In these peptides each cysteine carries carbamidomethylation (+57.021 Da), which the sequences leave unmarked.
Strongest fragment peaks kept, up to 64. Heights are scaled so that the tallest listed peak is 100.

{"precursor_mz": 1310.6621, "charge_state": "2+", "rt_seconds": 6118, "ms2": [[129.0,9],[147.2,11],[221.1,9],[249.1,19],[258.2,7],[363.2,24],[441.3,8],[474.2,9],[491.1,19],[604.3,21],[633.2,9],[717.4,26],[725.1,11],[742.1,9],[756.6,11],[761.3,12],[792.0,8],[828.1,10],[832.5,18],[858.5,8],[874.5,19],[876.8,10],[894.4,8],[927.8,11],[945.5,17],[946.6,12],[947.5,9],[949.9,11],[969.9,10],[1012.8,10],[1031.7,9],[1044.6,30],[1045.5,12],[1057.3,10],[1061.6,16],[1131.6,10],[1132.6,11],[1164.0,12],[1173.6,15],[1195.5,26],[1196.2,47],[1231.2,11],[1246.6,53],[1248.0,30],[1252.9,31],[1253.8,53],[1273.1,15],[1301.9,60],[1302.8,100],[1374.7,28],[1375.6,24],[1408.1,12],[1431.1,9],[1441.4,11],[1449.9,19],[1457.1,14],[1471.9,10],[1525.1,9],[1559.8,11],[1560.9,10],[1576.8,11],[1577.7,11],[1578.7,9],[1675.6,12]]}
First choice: DDRVFQLAVSDLSLNDDILQSEK
ID confidence: almost certain
Molecular formula: C112H182N30O42
Calculated mass: 2619.3028 Da
Precursor error: +2.6 ppm
Explained intensity: 48%
Backbone bonds with an ion: 16 of 22
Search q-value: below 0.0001
From protein: Glutamate receptor ionotropic, delta-1 (Grid1, Q61627)
Location: 37-59
Order not fixed by the main ion series: R3-F5, L12-L14, N15-D16, S21-E22
Interpreted peaks:
147.2  y(1)
258.2  y(2)-18
363.2  y(3)
474.2  y(4)-17
491.1  y(4)
604.3  y(5)
633.2  b(5)
717.4  y(6)
761.3  b(6)
832.5  y(7)
874.5  b(7)
945.5  b(8)
946.6  b(8) M+1
1044.6  b(9)
1045.5  b(9) M+1
1061.6  y(9)
1131.6  b(10)
1195.5  y(21)(2+)
1246.6  b(11)
1252.9  y(22)(2+)
1301.9  p-18(2+)
1374.7  y(12)
1375.6  y(12) M+1
1559.8  b(14)
1560.9  b(14) M+1
1576.8  y(14)
1577.7  y(14) M+1

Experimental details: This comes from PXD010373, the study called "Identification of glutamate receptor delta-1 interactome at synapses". The sample comes from Mus musculus. The enzyme used for digestion was trypsin. Fragmentation: HCD; instrument: Orbitrap Fusion Lumos. Fragment m/z values are accurate only to about 0.5.